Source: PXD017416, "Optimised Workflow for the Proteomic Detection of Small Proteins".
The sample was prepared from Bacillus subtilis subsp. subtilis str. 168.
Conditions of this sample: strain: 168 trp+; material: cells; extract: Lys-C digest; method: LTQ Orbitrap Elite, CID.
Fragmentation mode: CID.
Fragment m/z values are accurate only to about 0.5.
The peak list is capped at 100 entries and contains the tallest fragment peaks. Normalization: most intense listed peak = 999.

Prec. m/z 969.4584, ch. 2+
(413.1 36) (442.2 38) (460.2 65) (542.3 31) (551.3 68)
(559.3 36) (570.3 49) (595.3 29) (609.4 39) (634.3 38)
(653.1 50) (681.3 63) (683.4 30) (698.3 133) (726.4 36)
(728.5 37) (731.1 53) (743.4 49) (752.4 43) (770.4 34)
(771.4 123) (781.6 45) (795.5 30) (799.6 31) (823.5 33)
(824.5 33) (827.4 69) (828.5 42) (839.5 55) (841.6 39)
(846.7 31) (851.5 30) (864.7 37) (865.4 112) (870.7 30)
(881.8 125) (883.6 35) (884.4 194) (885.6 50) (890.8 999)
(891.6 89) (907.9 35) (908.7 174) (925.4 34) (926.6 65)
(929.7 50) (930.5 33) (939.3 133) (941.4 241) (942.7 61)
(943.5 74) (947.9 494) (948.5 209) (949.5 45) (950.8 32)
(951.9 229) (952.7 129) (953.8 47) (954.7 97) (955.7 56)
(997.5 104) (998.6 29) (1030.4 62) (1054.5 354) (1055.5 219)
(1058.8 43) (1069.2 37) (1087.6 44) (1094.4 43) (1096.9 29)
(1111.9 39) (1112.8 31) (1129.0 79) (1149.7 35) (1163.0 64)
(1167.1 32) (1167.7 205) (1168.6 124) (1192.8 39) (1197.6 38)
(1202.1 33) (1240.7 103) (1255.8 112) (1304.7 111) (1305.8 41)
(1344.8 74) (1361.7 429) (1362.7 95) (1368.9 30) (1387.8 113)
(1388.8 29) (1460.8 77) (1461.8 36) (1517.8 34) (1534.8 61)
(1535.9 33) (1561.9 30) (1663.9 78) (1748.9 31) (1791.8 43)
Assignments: 551.3 is y4, 698.3 is y5 +F, 827.4 is y6 +E, 941.4 is y7 +N, 1054.5 is y8 +I, 1167.7 is y9 +I, 1304.7 is y10 +H, 1361.7 is y11 +G, 1460.8 is y12 +V, 1561.9 is y13 +T, 890.8 is y15++ +SM, 634.3 is b6, 771.4 is b7 +H, 884.4 is b8 +I, 997.5 is b9 +I, 1240.7 is b11 +NE, 1387.8 is b12 +F, 1534.8 is b13 +F, 1663.9 is b14 +E, 1791.8 is b15 +Q, 1149.7 is y9-H2O, 1344.8 is y11-NH3, 881.8 is y15-H2O++, 460.2 is b4-H2O, 559.3 is b5-H2O, 1517.8 is b13-NH3, 743.4 is a7, 828.5 is y6 iso1, 885.6 is b8 iso1, 998.6 is b9 iso1, 1055.5 is y8 iso1, 1168.6 is y9 iso1, 1305.8 is y10 iso1, 1362.7 is y11 iso1, 1388.8 is b12 iso1, 1461.8 is y12 iso1, 1535.9 is b13 iso1
Candidate: [Carbamyl]-DSMTVGHIINEFFEQK, probable, 85%
PTMs: carbamylation on the N-terminus
Monoisotopic mass: 1936.8989 Da
Precursor mass error: +1.7 ppm
Intensity explained: 54%
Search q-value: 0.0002
Observed mass: 1936.902 Da